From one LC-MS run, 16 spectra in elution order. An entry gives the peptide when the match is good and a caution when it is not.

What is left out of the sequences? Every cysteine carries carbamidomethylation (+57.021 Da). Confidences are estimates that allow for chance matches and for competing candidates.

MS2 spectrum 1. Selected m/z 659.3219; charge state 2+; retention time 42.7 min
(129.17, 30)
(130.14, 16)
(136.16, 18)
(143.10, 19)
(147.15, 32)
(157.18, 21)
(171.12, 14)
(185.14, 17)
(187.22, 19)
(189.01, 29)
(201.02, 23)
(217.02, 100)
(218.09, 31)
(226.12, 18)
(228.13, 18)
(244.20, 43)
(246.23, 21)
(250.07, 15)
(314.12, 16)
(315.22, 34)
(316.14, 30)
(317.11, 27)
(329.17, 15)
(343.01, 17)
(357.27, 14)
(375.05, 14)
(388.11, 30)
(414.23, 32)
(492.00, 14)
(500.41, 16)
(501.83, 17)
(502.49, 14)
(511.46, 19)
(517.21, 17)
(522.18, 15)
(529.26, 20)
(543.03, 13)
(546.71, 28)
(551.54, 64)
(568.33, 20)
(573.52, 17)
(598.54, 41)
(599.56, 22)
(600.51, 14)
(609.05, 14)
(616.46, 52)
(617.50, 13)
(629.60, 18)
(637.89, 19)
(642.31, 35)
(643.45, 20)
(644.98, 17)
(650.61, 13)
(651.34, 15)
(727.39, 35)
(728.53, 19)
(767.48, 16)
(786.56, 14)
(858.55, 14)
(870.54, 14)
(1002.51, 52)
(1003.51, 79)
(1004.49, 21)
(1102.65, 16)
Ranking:
1. TDVN[+0.9840]CEPLAVAK, probability 0.98
Mass error: +0.8 ppm
Matched intensity: 35%
Stretches of unproven order: N4-C5, P7-L8, A9-A11
Matched peaks: y1-H2O at 129.17, y1 at 147.15, a2 at 189.01, y2-NH3 at 201.02, b2 at 217.02, y4 at 388.11, b4-NH3 at 414.23, y9(2+) at 501.83, y10(2+) at 551.54, y6 at 598.54, y6 M+1 at 599.56, y11(2+) at 609.05, p-H2O(2+) at 650.61, y7 at 727.39, y7 M+1 at 728.53, y9 at 1002.51

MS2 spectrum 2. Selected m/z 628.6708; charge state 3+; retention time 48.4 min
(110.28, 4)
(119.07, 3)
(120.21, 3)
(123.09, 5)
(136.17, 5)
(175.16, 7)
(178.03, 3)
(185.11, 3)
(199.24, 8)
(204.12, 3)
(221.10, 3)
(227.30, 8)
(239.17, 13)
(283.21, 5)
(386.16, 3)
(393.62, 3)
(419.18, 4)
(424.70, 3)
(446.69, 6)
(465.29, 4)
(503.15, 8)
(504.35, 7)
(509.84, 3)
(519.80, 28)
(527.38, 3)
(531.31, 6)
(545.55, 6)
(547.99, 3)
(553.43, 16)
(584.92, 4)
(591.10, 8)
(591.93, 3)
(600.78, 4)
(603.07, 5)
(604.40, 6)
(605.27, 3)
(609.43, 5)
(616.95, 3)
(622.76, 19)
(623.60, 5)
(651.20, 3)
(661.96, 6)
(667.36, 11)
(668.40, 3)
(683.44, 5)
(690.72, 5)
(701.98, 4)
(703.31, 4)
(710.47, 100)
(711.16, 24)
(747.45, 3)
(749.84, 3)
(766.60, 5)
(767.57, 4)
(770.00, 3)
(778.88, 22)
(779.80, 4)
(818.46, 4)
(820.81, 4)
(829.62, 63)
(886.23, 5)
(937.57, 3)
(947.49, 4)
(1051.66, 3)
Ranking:
1. LLTHPDRN[+0.9840]GIVYTLDR, probability 0.70
2. another sequence or form, probability 0.30
Matched peaks: imm H at 110.28, imm Y at 136.17, y1 at 175.16, a2 at 199.24, b2 at 227.30, b4 at 465.29, y13(3+) at 519.80, y14(3+) at 553.43, y15(3+) at 591.10, y10(2+) at 604.40, b11(2+) at 609.43, p-H2O(3+) at 622.76, y11(2+) at 661.96, y5 at 667.36, y5 M+1 at 668.40, y12(2+) at 710.47, y6 at 766.60, y13(2+) at 778.88, y14(2+) at 829.62, y9 at 1051.66

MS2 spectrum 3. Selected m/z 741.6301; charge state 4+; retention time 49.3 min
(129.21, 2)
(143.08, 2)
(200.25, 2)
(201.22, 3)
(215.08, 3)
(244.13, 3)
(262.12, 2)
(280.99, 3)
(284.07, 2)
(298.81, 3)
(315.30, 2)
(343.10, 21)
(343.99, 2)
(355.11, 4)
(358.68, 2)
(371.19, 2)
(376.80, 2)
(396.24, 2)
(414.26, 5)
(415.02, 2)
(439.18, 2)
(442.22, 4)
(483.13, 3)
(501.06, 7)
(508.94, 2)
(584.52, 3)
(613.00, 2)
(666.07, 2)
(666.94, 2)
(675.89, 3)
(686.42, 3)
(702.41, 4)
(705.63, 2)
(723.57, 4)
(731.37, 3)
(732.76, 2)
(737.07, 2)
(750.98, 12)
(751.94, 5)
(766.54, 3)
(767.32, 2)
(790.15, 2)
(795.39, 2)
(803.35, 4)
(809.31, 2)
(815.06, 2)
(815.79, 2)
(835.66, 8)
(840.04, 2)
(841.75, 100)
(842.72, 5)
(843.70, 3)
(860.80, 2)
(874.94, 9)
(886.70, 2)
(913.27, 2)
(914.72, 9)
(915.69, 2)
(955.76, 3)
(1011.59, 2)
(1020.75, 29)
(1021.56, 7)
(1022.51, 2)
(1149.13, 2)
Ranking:
1. VDQVPEGAKPN[+0.9840]GAAQPAGSGDRVFASPLAR, probability 0.80
2. VDQVPEGAKPNGAAQ[+0.9840]PAGSGDRVFASPLAR, probability 0.05
The fragments leave the site open.
Matched peaks (first sequence): b2 at 215.08, b3 at 343.10, a4 at 414.26, b4 at 442.22, y13(2+) at 666.94, y15(2+) at 750.98, y26-H2O(3+) or b18-H2O(2+) at 835.66, y26(3+) at 841.75, y27(3+) at 874.94, y19(2+) at 914.72, y21-H2O(2+) at 1011.59, y21(2+) at 1020.75

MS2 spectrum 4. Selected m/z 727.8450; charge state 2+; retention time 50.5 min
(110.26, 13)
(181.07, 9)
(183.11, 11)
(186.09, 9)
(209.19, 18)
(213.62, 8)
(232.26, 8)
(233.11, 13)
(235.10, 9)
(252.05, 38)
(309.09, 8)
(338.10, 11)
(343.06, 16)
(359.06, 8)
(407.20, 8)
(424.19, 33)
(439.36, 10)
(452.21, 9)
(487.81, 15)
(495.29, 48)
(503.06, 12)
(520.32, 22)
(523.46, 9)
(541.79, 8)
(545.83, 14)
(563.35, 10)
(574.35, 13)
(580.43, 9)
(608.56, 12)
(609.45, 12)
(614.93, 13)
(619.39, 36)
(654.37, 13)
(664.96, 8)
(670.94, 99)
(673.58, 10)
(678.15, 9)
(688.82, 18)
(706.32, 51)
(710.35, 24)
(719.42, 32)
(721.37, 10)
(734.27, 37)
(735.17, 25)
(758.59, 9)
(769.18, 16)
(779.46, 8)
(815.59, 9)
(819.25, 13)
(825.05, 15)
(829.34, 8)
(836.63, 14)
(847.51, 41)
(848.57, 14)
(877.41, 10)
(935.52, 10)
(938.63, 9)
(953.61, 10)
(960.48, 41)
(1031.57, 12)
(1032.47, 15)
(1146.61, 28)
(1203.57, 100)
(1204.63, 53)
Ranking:
1. [+43.0058]-AHGDALLDVCQGR, probability 0.85
2. another sequence or form, probability 0.15
Mass error: +1.5 ppm
Matched intensity: 54%
Stretches of unproven order: C10-Q11, G12-R13
Matched peaks: imm H at 110.26, y2 at 232.26, b2 at 252.05, b3 at 309.09, b4-NH3 at 407.20, b4 at 424.19, b5 at 495.29, y4 at 520.32, y5 at 619.39, y12(2+) at 670.94, b7 at 721.37, y6 at 734.27, b8 at 836.63, y7 at 847.51, y7 M+1 at 848.57, b9 at 935.52, y8 at 960.48, y9 at 1031.57, y10 at 1146.61, y11 at 1203.57, y11 M+1 at 1204.63

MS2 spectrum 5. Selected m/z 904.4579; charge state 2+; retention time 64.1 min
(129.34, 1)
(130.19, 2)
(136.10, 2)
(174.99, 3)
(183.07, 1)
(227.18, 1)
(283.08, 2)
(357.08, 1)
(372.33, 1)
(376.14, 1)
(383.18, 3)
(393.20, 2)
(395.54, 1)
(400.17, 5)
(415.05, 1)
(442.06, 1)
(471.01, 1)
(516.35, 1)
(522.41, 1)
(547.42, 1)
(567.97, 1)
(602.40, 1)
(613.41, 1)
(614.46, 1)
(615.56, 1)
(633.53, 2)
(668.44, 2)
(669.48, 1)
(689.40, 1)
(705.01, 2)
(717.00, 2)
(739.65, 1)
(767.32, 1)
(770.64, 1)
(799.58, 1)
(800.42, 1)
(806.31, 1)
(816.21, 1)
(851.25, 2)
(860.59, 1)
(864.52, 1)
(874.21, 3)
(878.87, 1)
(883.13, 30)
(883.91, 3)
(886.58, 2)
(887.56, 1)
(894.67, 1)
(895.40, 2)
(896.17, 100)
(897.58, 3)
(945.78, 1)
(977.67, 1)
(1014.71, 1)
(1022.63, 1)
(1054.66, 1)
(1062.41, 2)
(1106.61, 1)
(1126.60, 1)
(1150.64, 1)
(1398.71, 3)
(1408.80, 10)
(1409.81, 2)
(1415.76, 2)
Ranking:
1. [+43.0058]-RAEPGQLVTQYEFAR, probability 0.35
2. another sequence or form, probability 0.65
Matched peaks: y1 at 174.99, b3-NH3 at 383.18, y3 at 393.20, b3 at 400.17, y7-NH3 at 897.58, b12-NH3 at 1398.71, y12 at 1408.80, y12 M+1 at 1409.81

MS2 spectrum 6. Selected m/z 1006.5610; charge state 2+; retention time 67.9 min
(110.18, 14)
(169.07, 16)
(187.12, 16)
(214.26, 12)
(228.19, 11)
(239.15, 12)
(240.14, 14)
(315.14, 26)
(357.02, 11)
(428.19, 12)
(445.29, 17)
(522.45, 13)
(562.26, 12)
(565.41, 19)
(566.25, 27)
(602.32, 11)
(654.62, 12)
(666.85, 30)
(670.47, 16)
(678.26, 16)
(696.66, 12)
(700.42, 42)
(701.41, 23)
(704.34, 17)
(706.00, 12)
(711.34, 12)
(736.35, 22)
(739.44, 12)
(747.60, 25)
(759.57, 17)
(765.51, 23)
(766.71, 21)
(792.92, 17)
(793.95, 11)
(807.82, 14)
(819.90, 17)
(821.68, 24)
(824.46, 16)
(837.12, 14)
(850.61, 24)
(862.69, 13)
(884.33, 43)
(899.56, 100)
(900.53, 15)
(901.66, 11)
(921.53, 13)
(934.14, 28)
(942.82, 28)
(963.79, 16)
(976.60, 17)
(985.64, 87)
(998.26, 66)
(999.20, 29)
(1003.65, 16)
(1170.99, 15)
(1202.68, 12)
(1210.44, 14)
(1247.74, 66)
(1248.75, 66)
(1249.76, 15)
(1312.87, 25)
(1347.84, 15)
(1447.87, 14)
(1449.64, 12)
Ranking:
1. [+43.0058]-TLGLHTVPVTLHPEVEVK, probability 0.85
2. another sequence or form, probability 0.15
Mass error: -1.4 ppm
Matched intensity: 30%
Stretches of unproven order: T1-G3, T6-V7, V9-H12, P13-E16, V17-K18
Matched peaks: imm H at 110.18, y2-H2O at 228.19, b2-H2O at 240.14, b3 at 315.14, b4 at 428.19, b5 at 565.41, y6 at 700.42, y6 M+1 at 701.41, b7 at 765.51, y14(2+) at 792.92, b8 at 862.69, b16(2+) at 884.33, y11 at 1247.74, y11 M+1 at 1248.75, b12 at 1312.87, y13 at 1447.87

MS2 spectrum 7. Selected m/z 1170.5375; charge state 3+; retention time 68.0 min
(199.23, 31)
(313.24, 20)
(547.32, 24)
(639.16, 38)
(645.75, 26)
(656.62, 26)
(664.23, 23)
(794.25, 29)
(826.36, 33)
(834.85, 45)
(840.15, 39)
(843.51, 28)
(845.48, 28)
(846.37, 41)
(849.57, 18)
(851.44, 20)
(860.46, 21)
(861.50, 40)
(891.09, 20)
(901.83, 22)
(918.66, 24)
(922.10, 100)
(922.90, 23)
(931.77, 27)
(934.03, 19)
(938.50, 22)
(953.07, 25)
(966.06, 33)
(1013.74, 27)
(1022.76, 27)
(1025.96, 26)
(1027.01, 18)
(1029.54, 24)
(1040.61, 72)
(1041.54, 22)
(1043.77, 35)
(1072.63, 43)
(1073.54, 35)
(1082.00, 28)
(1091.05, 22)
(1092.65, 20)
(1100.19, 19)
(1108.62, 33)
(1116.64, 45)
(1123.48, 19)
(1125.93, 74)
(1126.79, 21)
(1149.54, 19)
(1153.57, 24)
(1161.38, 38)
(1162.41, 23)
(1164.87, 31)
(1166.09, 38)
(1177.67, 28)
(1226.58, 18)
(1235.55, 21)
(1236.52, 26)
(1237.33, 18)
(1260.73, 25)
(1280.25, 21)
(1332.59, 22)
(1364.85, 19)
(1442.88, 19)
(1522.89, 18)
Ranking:
1. FYRGDTGNEPPEN[+0.9840]LSDEAGKAAMNTYFSEGLK, probability 0.15
2. FYRGDTGNEPPENLSDEAGKAAMNTYFSEGLK as its M+1 isotope, probability 0.10
3. another sequence or form, probability 0.75
Matched peaks (first sequence): b5 at 639.16, b15(2+) at 840.15, y7 at 843.51, b17-H2O(2+) at 953.07, b19(2+) at 1025.96, b9 at 1040.61, b9 M+1 at 1041.54, b21-H2O(2+) at 1116.64, b21(2+) at 1125.93, b22(2+) at 1161.38, p-H2O(3+) at 1164.87, b23(2+) at 1226.58, y23(2+) at 1235.55, y11 at 1260.73

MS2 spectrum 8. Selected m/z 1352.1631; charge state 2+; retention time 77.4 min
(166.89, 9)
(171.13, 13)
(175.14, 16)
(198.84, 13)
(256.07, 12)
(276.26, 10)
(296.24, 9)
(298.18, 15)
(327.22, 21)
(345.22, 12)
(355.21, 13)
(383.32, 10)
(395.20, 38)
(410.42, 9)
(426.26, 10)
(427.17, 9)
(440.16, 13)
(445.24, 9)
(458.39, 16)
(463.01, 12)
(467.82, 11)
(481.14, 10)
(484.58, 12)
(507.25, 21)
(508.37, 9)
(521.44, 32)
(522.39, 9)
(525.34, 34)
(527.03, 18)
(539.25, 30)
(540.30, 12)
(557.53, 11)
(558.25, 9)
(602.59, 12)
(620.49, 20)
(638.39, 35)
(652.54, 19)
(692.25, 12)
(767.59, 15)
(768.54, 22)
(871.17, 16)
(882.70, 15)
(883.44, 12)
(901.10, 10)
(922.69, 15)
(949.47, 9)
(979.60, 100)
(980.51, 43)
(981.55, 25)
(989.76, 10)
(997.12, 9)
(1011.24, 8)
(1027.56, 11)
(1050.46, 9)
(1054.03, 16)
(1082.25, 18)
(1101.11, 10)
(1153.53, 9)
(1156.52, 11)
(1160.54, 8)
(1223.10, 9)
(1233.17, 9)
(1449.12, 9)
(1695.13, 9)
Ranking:
1. VVVGSTLPSSGVTYYDVPN[+0.9840]DYNVTR, probability 0.85
2. another sequence or form, probability 0.15
Mass error: +1.5 ppm
Matched intensity: 34%
Stretches of unproven order: S5-V17, Y21-V23
Matched peaks: a2 at 171.13, y1 at 175.14, y2 at 276.26, b3 at 298.18, a4 at 327.22, b4 at 355.21, b6-H2O at 525.34, b7-H2O at 638.39, y5 at 652.54, y6 at 767.59, y7 at 882.70, y8 at 979.60, y8 M+1 at 980.51

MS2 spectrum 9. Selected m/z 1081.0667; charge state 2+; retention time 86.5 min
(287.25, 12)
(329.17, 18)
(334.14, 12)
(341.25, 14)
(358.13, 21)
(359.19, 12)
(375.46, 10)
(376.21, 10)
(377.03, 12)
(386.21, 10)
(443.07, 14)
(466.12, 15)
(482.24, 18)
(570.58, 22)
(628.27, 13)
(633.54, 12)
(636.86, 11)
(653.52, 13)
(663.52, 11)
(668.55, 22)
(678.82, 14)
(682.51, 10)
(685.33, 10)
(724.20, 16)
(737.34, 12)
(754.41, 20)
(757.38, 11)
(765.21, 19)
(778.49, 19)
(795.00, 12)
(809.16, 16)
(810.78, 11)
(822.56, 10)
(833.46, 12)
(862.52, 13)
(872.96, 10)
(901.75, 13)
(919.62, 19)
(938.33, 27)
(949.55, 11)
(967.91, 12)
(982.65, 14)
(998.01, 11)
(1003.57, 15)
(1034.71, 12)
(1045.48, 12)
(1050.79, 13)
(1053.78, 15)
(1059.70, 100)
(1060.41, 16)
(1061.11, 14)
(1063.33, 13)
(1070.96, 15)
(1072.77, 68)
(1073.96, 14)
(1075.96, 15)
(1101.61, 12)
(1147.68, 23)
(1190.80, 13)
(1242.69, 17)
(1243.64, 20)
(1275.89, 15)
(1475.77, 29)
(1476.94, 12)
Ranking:
1. [+43.0058]-NEAQTVAEKLDGQSFVLIR, probability 0.85
2. another sequence or form, probability 0.15
Mass error: +0.6 ppm
Matched intensity: 21%
Stretches of unproven order: N1-E2, Q4-V6, Q13-R19
Matched peaks: b2 at 287.25, b3-NH3 at 341.25, b3 at 358.13, b7 at 757.38, y7 at 862.52, y8 at 919.62, y17(2+) at 938.33, y9 at 1034.71, y10 at 1147.68, b11 at 1242.69, y11 at 1275.89, y13 at 1475.77, y13 M+1 at 1476.94

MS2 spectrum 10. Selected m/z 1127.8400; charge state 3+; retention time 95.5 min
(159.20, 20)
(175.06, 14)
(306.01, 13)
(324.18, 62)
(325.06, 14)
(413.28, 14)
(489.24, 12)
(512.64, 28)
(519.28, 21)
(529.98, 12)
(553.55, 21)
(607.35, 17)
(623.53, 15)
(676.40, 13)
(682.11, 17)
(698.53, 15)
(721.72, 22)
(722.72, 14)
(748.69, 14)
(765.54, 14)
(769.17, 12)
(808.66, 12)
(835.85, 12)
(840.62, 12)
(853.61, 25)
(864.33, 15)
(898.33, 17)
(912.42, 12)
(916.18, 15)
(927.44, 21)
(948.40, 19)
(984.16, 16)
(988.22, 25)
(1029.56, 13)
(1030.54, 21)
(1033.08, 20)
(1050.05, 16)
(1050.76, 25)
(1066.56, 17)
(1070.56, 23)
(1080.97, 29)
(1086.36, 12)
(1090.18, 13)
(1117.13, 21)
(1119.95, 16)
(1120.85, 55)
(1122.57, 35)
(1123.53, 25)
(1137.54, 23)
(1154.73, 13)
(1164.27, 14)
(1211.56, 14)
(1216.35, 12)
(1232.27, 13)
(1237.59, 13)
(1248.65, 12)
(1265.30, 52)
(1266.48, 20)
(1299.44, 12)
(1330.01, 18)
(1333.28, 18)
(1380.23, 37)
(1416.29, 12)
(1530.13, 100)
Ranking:
1. DAHPMAVMVACVGALSAFYHDSTDISDESQR as its M+1 isotope, probability 0.90
Matched intensity: 20%
Stretches of unproven order: D1-H3, P4-A6, V7-M8, V9-A10, C11-V12, G13-D21, S22-D27, E28-Q30
Matched peaks: a2 at 159.20, y1 at 175.06, b3 at 324.18, b10(2+) at 512.64, y4 at 519.28, b6 at 623.53, b8 at 853.61, y19(2+) at 1050.05, b21(2+) at 1122.57, y10 at 1137.54

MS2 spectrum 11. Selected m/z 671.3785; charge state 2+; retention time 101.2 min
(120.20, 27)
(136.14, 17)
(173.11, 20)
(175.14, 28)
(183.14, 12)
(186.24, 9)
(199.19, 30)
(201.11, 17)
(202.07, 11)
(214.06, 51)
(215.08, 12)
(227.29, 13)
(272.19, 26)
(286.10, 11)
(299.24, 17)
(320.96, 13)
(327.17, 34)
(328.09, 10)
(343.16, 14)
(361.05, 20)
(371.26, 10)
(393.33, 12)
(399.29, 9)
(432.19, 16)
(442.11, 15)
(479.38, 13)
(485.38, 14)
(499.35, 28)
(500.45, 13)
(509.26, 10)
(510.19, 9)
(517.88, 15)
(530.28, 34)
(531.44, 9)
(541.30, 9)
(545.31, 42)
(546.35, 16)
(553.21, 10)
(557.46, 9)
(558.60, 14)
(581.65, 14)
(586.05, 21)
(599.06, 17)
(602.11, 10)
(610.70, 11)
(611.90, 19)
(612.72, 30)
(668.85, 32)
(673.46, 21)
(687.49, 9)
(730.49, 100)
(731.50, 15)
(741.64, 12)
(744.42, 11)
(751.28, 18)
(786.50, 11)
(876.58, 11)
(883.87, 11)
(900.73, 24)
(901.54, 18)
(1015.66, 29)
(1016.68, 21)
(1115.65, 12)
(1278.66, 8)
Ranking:
1. [+43.0058]-GLIDGLGQIASVR, probability 0.90
Mass error: +0.9 ppm
Matched intensity: 46%
Stretches of unproven order: G1-L2, S11-V12
Matched peaks: y1 at 175.14, a2 at 186.24, b2 at 214.06, a3 at 299.24, b3 at 327.17, y3-H2O at 343.16, y3 at 361.05, y4 at 432.19, b5 at 499.35, b5 M+1 at 500.45, y5 at 545.31, y5 M+1 at 546.35, y12-H2O(2+) or b6 at 612.72, y6 at 673.46, y7 at 730.49, y7 M+1 at 731.50, y9 at 900.73, y9 M+1 at 901.54, y10 at 1015.66, y10 M+1 at 1016.68

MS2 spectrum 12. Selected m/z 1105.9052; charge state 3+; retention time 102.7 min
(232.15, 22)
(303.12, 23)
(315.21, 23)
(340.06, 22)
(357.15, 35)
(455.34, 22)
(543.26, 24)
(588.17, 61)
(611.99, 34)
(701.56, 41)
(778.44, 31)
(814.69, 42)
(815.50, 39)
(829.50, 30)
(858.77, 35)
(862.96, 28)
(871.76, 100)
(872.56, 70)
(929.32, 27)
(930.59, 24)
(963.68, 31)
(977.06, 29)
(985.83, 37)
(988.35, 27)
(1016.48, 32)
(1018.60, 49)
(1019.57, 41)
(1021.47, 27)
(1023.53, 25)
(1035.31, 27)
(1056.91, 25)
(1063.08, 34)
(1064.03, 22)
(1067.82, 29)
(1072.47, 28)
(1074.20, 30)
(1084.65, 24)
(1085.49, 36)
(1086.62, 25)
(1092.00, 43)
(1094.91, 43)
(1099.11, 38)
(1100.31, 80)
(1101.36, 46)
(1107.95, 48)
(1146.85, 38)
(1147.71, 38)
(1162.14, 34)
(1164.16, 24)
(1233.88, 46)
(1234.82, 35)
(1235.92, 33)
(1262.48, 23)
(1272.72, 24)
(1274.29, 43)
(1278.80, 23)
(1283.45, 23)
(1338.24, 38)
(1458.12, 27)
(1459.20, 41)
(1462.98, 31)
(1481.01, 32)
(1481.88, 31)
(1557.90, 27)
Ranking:
1. [+43.0058]-LTVDAVKEREEWELLNNSQFGLLGEVAGR, probability 0.25
2. another sequence or form, probability 0.75
Matched peaks: y2 at 232.15, y3 at 303.12, b5 at 543.26, y7 at 701.56, y8 at 814.69, y9 or b14(2+) at 871.76, b24(3+) at 929.32, y10 at 1018.60, b18(2+) at 1085.49, p-H2O(3+) at 1100.31, y11 at 1146.85, y12 at 1233.88, y12 M+1 at 1234.82, b25(2+) at 1458.12, y15-NH3 at 1557.90

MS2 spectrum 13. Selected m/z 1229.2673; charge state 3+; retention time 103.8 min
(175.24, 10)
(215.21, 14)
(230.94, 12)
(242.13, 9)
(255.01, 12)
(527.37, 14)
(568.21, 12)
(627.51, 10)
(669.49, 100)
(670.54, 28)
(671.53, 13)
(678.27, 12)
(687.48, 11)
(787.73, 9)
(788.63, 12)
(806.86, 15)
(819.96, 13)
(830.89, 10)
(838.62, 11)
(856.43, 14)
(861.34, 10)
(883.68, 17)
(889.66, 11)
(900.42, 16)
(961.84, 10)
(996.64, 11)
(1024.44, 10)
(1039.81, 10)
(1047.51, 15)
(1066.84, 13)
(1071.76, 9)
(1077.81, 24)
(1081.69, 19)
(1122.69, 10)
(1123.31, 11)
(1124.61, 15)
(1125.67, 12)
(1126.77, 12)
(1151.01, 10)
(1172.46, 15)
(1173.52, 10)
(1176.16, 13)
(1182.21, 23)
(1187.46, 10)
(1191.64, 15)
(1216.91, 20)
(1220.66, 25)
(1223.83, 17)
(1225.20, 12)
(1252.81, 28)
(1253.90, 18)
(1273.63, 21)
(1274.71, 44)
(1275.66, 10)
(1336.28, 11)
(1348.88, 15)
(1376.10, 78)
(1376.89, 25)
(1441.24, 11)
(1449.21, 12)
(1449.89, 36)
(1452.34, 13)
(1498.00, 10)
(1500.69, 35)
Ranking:
1. ITDNGGETFGFNAQTEEYVDMIQAGIVDPAKVVR as its M+1 isotope, probability 0.80
2. ITDNGGETFGFNAQTEEYVDMIQ[+0.9840]AGIVDPAKVVR, probability 0.10
3. another sequence or form, probability 0.10
The extra dalton could be deamidation or an isotope peak.
Matched peaks (first sequence): y1 at 175.24, b2 at 215.21, y10(2+) at 527.37, y6 at 669.49, y6 M+1 at 670.54, b7 at 687.48, y8 at 883.68, y9 at 996.64, y19(2+) at 1066.84, y11 at 1124.61, y11 M+1 at 1125.67, y33(3+) at 1191.64, y22(2+) at 1216.91, y12 at 1252.81, y12 M+1 at 1253.90, y23(2+) at 1273.63, b25-H2O(2+) at 1336.28, y13-NH3 at 1348.88, y25(2+) at 1376.10, y26(2+) at 1449.21

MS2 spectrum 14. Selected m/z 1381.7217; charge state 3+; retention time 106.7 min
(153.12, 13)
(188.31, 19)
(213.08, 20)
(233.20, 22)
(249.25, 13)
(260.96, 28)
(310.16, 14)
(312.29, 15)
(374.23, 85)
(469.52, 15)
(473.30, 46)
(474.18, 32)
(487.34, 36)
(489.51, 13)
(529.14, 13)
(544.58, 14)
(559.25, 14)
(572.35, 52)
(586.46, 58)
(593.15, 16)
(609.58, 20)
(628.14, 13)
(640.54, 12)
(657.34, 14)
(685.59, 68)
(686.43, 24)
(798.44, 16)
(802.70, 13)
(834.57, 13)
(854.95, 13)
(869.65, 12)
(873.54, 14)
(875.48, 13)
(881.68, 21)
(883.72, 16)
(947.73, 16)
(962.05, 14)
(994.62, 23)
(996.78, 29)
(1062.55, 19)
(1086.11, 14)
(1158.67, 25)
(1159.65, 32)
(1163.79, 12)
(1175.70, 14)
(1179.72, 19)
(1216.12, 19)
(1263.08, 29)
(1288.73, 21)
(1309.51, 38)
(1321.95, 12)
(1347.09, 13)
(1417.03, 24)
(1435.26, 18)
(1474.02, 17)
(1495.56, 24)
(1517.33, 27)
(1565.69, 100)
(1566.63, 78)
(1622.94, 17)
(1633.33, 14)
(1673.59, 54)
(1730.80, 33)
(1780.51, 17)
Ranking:
1. LPYIVVLTNPTTGGVTASYAMLGDVHLAEPGALICFAGPR[+0.9840], probability 0.25
2. LPYIVVLTN[+0.9840]PTTGGVTASYAMLGDVHLAEPGALICFAGPR, probability 0.05
3. another sequence or form, probability 0.70
The fragments leave the site open.
Matched peaks (first sequence): y3-H2O at 312.29, b3 at 374.23, b4 at 487.34, b5 at 586.46, b6 or b13(2+) at 685.59, b7 at 798.44, y16(2+) at 854.95, y25(3+) at 873.54, b8-H2O at 881.68, y10 at 1062.55, y11 at 1159.65, y12 at 1288.73, y25(2+) at 1309.51, y30(2+) at 1517.33, y31(2+) at 1565.69, y32(2+) at 1622.94, y33(2+) at 1673.59

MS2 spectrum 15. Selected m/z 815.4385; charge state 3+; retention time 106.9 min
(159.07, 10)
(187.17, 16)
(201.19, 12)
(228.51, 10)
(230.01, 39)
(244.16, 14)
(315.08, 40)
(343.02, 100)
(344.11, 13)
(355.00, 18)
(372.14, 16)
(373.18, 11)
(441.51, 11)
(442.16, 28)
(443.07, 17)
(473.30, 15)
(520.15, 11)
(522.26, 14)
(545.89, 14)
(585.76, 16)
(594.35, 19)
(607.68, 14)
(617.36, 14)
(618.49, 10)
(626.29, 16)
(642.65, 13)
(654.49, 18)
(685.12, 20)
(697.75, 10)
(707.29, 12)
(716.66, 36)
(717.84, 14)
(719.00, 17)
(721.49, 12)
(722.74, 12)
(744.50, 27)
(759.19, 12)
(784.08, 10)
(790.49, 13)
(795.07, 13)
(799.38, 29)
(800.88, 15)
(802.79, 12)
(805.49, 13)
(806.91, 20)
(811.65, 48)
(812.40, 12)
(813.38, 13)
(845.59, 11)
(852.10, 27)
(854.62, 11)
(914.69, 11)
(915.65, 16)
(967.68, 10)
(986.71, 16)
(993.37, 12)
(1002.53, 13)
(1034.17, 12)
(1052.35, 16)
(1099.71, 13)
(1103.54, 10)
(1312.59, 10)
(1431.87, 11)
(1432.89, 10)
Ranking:
1. [+43.0058]-ADLVSTLNGVFNANAVVVVAHYK, probability 0.40
2. another sequence or form, probability 0.60
Matched peaks: b2 at 230.01, a3 at 315.08, b3 at 343.02, b4 at 442.16, y11(2+) at 585.76, y5 at 617.36, y13(2+) at 716.66, b14-H2O(2+) at 721.49, b18(2+) or y8 at 914.69, y19(2+) at 1002.53, y10 at 1099.71, y13 at 1431.87, y13 M+1 at 1432.89

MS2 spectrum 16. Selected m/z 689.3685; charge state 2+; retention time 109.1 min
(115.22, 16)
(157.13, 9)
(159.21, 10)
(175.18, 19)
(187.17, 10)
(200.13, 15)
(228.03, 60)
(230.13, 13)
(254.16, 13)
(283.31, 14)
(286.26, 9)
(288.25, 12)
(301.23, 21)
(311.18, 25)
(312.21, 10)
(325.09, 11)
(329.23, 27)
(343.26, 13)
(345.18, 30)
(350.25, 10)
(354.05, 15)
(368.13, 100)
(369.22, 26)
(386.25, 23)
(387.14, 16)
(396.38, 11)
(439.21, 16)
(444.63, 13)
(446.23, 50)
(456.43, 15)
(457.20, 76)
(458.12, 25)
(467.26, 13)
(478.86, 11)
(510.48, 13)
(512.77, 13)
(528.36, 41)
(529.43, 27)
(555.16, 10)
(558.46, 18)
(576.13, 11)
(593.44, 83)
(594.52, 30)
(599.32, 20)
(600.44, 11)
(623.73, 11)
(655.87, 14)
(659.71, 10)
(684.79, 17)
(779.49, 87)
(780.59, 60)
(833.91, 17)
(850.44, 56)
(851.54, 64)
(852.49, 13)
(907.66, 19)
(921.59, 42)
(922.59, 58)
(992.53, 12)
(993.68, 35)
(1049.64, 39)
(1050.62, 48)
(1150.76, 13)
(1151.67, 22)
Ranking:
1. [+43.0058]-ALTGAAAWFTGLR, probability 0.90
Mass error: +1.7 ppm
Matched intensity: 59%
Stretches of unproven order: none
Matched peaks: b1 at 115.22, y1-H2O at 157.13, imm W at 159.21, y1 at 175.18, a2 at 200.13, b2 at 228.03, y2 at 288.25, a3 at 301.23, b3-H2O at 311.18, b3 at 329.23, y3 at 345.18, b4-H2O at 368.13, b4-H2O M+1 at 369.22, b4 at 386.25, b5-H2O at 439.21, y4 at 446.23, b5 at 457.20, b5 M+1 at 458.12, b6 at 528.36, y5 at 593.44, y5 M+1 at 594.52, b7 at 599.32, y6 at 779.49, y7 at 850.44, y8 at 921.59, y9 at 992.53, y10 at 1049.64, y11 at 1150.76

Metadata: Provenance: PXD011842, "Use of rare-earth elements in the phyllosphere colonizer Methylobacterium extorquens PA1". Organism of origin: Methylorubrum extorquens PA1. Sample conditions: strain: PA1; material: bacterial cells. Proteins were digested with trypsin. Acquisition details: instrument Orbitrap Fusion, fragmentation HCD. Fragment tolerance: 0.5 m/z.